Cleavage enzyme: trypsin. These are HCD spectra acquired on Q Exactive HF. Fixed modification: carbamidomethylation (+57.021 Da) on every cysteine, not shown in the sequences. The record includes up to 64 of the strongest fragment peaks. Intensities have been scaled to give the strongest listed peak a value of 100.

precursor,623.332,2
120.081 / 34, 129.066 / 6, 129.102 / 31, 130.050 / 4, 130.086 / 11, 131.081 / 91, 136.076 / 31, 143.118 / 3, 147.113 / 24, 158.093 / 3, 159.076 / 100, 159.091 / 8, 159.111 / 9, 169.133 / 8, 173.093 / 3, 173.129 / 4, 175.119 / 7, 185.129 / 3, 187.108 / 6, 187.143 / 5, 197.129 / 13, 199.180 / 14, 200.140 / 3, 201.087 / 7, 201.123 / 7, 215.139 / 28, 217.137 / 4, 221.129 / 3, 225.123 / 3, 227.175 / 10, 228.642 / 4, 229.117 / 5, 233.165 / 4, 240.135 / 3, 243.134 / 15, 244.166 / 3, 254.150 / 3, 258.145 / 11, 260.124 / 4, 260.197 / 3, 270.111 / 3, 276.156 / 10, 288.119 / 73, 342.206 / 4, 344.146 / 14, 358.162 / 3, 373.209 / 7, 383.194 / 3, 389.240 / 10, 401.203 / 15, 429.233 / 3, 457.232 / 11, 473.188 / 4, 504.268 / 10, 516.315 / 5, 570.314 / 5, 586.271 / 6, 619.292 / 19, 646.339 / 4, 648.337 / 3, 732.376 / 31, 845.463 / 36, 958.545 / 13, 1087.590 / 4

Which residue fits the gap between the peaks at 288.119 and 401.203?
Peak-to-peak difference 113.084; matches leucine or isoleucine (L/I), residue mass 113.084.

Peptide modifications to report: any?
No modification to report.

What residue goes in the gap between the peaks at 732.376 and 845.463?
For a gap of 113.087, the match is leucine or isoleucine (L/I), with residue mass 113.084.

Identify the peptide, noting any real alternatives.
SAEIILDDLEK
Match confidence: 99%
Could also be: none found

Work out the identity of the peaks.
129.10 [y_1-H2O], 130.09 [y_1-NH3], 131.08 [a_2], 147.11 [y_1], 159.08 [b_2], 173.09 [int(AE-CO)], 199.18 [int(II-CO)], 201.09 [int(AE)], 201.12 [int(LD-CO)], 215.14 [int(EI-CO)], 225.12 [int(EI-H2O)], 227.18 [int(II)], 229.12 [int(LD)], 243.13 [int(EI)], 258.15 [y_2-H2O], 260.12 [a_3], 270.11 [b_3-H2O], 276.16 [y_2], 288.12 [b_3], 344.15 [int(LDD)], 358.16 [int(DLE)], 373.21 [a_4], 383.19 [b_4-H2O], 389.24 [y_3], 401.20 [b_4], 457.23 [int(ILDD)], 473.19 [int(DDLE)], 504.27 [y_4], 619.29 [y_5], 732.38 [y_6], 845.46 [y_7], 958.55 [y_8], 1087.59 [y_9]

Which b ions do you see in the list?
b2, b3 and b4.

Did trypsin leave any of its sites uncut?
Missed sites: 0.

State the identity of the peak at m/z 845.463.
The ion y_7 gives the peak at m/z 845.463; it corresponds to the last 7 residues (ILDDLEK), charge 1+.

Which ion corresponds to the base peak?
It is b_2 at m/z 159.076: the first 2 residues (SA), charge 1+.